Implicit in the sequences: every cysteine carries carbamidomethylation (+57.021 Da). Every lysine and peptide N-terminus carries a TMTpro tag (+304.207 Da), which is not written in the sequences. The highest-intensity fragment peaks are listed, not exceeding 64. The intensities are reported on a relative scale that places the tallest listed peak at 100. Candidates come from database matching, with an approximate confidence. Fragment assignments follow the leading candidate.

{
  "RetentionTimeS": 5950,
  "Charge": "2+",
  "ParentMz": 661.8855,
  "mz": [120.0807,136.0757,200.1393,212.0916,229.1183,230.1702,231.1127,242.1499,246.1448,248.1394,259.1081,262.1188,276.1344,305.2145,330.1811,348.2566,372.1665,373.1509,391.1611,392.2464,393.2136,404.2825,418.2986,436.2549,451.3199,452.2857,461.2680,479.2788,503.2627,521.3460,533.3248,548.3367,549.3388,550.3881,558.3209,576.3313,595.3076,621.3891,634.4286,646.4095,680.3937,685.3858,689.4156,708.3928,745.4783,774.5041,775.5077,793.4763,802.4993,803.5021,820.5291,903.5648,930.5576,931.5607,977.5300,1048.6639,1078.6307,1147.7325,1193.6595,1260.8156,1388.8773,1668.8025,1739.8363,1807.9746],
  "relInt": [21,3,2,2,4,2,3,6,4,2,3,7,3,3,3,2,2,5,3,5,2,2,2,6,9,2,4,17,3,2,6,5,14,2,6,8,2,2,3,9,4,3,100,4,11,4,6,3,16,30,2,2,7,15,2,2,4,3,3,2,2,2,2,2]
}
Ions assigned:
- y2, 246.14
- y3, 393.21
- b1, 392.25
- b2, 479.28
- b3, 576.33
- b4, 689.42
- b5, 802.50
- b6, 930.56
- y2-NH3, 229.12
- y4-H2O, 503.26
- b2-H2O, 461.27
- b3-H2O, 558.32
- a3, 548.34
- a5, 774.50
- int(IQ), 242.15
- int(QF-CO), 248.14
- int(FN), 262.12
- int(QF), 276.13
- int(PLIQ), 452.29
- imm. F, 120.08
- tag ion, 305.21
What it could be: {"SSPLIQFNL": "99%"}
Elemental formula: C55[13C]7H100N12[15N]2O17
Precursor error: -0.1 ppm
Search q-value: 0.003
From protein: AP-2 complex subunit alpha-2 (Ap2a2, P18484)
Location: 516-524
Protein's organism: Rattus norvegicus
Specificity: one end was not made by the enzyme
Residues whose order the peaks leave open: N8-L9

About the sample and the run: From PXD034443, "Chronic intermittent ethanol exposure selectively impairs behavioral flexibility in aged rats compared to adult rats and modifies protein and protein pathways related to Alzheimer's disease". The material is from Rattus norvegicus. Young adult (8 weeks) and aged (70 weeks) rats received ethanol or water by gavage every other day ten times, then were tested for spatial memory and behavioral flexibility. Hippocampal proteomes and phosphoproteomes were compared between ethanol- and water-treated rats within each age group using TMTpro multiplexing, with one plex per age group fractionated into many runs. Sample details: material: hippocampus; time: aged (70 weeks old at start); tmt mix: ethanol gavage and water gavage rats; fraction: 11. Enzyme used for proteolysis: trypsin. MS used: Q Exactive HF.